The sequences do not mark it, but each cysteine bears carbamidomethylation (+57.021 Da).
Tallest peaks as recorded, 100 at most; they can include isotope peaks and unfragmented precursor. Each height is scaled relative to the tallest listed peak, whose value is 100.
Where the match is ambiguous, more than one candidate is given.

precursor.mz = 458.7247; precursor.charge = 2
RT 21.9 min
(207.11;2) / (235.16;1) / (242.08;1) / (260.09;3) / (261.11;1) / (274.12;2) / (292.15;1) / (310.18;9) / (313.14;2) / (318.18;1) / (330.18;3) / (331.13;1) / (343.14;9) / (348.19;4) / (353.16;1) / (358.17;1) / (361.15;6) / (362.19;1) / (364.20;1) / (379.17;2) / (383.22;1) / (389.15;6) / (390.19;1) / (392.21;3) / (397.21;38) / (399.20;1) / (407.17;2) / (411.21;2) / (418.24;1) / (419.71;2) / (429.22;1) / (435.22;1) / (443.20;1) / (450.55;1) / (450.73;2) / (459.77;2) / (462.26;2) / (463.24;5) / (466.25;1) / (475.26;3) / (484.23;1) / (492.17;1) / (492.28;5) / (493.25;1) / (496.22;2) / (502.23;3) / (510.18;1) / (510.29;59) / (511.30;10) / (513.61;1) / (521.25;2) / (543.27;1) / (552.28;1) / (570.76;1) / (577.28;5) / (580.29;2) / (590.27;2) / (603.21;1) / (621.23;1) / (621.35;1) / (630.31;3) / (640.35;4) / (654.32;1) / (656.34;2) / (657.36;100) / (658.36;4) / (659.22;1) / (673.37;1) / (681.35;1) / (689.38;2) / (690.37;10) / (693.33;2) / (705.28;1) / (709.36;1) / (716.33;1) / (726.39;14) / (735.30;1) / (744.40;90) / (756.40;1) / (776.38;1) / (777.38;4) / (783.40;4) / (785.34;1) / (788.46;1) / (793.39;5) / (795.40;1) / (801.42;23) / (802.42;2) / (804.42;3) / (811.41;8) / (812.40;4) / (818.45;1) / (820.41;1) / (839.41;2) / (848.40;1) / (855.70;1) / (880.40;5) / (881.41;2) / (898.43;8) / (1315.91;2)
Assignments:
y2: 310.18
y3: 397.21
y4: 510.29
y5: 657.36
y6: 744.40
y7: 801.42
y4-H2O: 492.28
y6-H2O: 726.39
y7-H2O: 783.40
y7-H2O++: 392.21
b3-H2O: 242.08
b4-H2O: 389.15
b5-H2O: 502.23
y4 13C: 511.30
y5 13C: 658.36
y7 13C: 802.42
Best match: DGSFLSYK, 99%
Formula: C42H61N9O14
Precursor mass error: +1.1 ppm
Matched intensity: 67%
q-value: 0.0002

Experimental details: Sample organism: Phytophthora nicotianae. Enzyme used for proteolysis: trypsin. Analysis was carried out on timsTOF Pro.